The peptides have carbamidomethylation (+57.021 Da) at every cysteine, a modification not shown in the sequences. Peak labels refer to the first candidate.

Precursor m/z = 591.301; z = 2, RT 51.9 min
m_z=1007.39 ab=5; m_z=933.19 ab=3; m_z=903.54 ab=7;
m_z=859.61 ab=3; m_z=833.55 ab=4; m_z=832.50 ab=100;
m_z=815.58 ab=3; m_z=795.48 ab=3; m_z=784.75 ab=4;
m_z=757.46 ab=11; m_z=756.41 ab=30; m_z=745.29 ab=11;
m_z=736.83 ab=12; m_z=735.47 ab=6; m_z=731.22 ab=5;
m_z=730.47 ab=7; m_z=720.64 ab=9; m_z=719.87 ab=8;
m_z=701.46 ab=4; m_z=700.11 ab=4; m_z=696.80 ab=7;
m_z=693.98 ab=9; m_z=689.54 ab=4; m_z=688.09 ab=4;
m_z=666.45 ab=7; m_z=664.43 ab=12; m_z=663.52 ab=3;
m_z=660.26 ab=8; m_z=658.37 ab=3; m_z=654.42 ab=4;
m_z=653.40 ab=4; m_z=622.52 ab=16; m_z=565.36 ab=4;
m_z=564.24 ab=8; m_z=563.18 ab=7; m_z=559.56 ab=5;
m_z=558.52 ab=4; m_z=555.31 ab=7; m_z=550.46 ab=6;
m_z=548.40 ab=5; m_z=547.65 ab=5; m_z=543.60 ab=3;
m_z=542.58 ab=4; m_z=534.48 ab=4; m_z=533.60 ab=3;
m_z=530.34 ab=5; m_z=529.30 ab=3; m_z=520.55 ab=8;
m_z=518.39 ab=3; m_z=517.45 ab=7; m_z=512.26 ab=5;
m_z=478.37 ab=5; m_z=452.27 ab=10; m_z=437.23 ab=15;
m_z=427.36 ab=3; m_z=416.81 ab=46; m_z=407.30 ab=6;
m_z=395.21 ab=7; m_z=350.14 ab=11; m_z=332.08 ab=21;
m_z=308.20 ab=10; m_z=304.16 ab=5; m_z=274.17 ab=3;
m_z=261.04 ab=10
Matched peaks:
274.17 y2
437.23 y3
550.46 y4
664.43 y5
735.47 y6
832.50 y7
416.81 y7²⁺
903.54 y8
452.27 y8²⁺
350.14 b3
745.29 b7
261.04 b2-H2O
332.08 b3-H2O
833.55 y7 isotope
Match: [Formyl]-YSAPANLYVR
Probability: 75%
Runners-up: YS[Formyl]APANLYVR, probability 15%
Positional isomers that this scan does not fully resolve.

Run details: The study's record names Mus musculus and Rattus norvegicus. Conditions of this sample: material: brain membrane fraction; treatment: affinity purification with anti-NRX1-3; method: Orbitrap Elite, CID top10. The digesting enzyme was trypsin. MS/MS fragmentation: CID. MS2 resolution: low (0.5 m/z tolerance).